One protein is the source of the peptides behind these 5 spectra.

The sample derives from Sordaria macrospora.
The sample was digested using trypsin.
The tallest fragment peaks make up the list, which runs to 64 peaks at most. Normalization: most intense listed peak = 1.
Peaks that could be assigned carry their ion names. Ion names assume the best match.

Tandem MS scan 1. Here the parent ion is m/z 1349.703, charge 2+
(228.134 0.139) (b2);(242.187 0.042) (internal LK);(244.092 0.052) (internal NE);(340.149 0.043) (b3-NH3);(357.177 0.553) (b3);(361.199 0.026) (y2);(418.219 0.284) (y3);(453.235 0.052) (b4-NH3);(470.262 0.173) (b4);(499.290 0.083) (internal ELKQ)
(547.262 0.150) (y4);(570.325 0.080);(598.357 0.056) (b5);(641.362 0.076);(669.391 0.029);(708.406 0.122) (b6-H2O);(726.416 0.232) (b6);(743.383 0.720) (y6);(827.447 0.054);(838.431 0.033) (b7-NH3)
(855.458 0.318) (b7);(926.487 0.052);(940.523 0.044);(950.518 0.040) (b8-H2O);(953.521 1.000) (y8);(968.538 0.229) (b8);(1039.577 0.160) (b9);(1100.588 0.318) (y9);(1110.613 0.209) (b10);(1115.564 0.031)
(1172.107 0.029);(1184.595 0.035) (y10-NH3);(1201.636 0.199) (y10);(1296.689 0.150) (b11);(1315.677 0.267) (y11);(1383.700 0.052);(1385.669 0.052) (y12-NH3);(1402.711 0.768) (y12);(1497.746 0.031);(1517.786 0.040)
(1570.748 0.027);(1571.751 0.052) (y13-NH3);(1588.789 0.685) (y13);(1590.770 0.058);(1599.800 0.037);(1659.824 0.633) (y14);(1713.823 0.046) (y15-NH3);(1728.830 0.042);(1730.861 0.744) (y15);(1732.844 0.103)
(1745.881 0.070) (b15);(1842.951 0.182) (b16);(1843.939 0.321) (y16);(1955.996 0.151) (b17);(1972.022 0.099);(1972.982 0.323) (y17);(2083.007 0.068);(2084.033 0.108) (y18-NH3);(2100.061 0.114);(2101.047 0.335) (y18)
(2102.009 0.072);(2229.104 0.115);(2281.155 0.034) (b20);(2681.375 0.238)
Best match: INELKQEIAAWSNTFPLPVEGWR
Est. probability: 0.99

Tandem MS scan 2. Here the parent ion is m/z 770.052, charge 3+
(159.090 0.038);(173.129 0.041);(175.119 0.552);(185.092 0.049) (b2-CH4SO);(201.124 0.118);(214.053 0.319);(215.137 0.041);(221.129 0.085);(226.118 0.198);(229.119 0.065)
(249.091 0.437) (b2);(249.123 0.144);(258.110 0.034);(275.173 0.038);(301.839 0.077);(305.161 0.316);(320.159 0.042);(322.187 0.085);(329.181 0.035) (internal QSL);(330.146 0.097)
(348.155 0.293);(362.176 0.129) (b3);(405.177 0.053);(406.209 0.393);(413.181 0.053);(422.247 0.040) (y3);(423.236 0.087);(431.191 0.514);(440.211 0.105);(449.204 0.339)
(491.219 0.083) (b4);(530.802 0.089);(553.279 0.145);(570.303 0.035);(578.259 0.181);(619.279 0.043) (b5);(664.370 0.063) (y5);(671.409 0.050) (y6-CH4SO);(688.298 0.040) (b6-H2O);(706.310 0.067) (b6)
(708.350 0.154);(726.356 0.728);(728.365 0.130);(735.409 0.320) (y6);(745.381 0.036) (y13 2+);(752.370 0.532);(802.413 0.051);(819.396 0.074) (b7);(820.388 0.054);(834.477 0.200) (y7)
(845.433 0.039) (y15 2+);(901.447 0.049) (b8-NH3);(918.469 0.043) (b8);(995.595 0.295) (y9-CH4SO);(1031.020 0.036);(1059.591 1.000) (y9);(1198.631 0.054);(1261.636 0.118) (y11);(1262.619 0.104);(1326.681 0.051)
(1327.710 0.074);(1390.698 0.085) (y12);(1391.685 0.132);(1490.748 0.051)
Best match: TM[+15.9949]LEQSLVESDPQVAEIM[+15.9949]KK
Est. probability: 0.99

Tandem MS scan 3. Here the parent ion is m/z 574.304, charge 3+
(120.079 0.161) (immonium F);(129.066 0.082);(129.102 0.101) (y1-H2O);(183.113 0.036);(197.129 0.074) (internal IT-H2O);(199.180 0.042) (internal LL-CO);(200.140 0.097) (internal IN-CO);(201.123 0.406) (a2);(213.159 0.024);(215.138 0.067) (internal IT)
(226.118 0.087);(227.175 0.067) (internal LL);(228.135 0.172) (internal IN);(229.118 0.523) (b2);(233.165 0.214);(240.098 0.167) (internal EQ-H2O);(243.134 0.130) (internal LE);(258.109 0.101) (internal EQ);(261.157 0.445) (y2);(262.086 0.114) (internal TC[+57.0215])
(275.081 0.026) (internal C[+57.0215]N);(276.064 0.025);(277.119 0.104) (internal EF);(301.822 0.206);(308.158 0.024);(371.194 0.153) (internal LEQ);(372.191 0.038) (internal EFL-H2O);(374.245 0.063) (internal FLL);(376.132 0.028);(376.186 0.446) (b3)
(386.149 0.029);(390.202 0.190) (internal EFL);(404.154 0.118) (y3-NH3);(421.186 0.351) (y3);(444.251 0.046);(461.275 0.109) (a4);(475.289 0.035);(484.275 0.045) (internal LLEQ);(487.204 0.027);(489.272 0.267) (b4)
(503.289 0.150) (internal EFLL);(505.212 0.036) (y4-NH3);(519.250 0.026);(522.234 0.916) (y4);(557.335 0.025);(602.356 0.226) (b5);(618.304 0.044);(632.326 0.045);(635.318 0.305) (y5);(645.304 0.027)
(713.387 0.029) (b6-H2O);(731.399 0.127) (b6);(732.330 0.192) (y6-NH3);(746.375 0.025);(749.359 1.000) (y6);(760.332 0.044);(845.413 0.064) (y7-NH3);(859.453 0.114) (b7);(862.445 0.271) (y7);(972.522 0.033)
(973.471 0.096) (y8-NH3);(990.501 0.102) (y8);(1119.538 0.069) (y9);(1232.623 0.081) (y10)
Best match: VEFLLEQINITC[+57.0215]NK
Est. probability: 0.99

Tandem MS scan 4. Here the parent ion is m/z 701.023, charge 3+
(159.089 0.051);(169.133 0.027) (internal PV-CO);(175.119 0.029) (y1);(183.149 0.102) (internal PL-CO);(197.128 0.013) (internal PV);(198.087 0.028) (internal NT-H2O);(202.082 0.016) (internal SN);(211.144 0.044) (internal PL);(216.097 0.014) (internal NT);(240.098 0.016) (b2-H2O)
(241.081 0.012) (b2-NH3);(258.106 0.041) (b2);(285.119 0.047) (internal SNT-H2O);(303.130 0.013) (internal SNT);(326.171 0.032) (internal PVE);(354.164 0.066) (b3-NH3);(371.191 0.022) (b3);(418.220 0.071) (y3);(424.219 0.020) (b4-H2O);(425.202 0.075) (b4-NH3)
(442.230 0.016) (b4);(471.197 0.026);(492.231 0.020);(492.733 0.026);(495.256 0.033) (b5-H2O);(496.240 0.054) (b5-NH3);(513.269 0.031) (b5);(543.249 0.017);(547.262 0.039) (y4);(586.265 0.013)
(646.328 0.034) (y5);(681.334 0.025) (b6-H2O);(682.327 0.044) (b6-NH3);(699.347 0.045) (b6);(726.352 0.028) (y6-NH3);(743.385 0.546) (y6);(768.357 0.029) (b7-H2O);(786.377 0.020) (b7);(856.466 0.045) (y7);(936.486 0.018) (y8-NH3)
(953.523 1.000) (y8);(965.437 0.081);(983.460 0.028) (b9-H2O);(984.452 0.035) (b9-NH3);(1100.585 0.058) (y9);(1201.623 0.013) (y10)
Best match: QEIAAWSNTFPLPVEGWR
Est. probability: 0.99

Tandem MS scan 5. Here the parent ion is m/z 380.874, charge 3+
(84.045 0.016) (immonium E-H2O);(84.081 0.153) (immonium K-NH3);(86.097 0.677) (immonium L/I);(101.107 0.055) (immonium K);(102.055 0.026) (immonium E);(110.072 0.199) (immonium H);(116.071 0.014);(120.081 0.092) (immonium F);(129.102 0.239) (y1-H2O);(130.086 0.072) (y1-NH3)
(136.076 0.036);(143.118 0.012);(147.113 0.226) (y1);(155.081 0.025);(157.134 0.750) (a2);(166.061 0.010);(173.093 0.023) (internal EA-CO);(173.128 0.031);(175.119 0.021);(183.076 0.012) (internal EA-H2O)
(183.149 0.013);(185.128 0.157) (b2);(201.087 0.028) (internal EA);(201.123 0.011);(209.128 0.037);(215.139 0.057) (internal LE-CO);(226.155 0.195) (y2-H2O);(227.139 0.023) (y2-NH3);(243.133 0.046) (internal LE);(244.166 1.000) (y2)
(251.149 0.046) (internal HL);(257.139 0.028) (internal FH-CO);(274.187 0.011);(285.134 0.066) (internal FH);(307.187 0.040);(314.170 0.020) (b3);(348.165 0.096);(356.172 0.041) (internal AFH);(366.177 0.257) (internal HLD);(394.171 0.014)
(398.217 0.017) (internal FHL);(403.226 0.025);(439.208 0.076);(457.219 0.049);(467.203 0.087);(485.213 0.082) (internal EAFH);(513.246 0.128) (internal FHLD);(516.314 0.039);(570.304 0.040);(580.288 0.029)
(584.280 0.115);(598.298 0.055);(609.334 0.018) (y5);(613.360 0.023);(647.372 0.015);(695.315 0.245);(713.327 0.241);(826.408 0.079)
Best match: ALEAFHLDPK
Est. probability: 0.99

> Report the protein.
Serine hydroxymethyltransferase (SMACR_03713, A0A8S9A4H1).

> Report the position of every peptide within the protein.
TMLEQSLVESDPQVAEIMKK (92-111), ALEAFHLDPK (172-181), VEFLLEQINITCNK (445-458), INELKQEIAAWSNTFPLPVEGWR (533-555), QEIAAWSNTFPLPVEGWR (538-555).

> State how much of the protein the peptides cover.
covered=67; length=560 residues; coverage=12%